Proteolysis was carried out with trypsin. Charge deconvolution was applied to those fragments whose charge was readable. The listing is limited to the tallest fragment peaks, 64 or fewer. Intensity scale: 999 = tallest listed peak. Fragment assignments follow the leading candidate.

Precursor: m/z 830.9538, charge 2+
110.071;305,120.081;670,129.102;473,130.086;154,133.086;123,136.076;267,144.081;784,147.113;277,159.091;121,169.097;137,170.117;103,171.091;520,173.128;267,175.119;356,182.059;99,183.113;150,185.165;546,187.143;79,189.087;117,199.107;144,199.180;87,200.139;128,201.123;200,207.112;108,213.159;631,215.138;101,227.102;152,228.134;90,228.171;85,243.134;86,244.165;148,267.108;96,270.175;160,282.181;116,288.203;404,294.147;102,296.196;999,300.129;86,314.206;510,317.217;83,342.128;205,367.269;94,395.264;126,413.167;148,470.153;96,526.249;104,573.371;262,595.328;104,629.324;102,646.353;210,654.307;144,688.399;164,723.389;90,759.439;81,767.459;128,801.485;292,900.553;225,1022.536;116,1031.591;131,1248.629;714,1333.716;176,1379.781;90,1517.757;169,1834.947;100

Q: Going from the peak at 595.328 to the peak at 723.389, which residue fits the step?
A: The spacing comes out at 128.061. That corresponds to glutamine (Q), residue mass 128.059.

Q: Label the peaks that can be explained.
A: y1+ +K (147.113); y3+ +AV (317.217); y5+ +MF (595.328); y6+ +Q (723.389); y9+ +DAL (1022.536); y11+ +PE (1248.629); b2+ +LV (213.159); b3+ +T (314.206); y1-H2O+ (129.102); y1-NH3+ (130.086); y2-H2O+ (228.171); b3-H2O+ (296.196); b4-H2O+ (395.264); a2+ (185.165); internal-PED (342.128); internal-PEDA (413.167); internal-PEDAL (526.249); internal-PEDALQ (654.307); imm(F) (120.081)

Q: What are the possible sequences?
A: LVTVPEDALQMFAVK [very high, 99%]

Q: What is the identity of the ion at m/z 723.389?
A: At m/z 723.389 the ion is y6+, which denotes the last 6 residues (QMFAVK), charge 1+.

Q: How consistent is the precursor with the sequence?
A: Since the calculated m/z is 830.9526, the error works out to +1.5 ppm.

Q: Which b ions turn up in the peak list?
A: b2 and b3.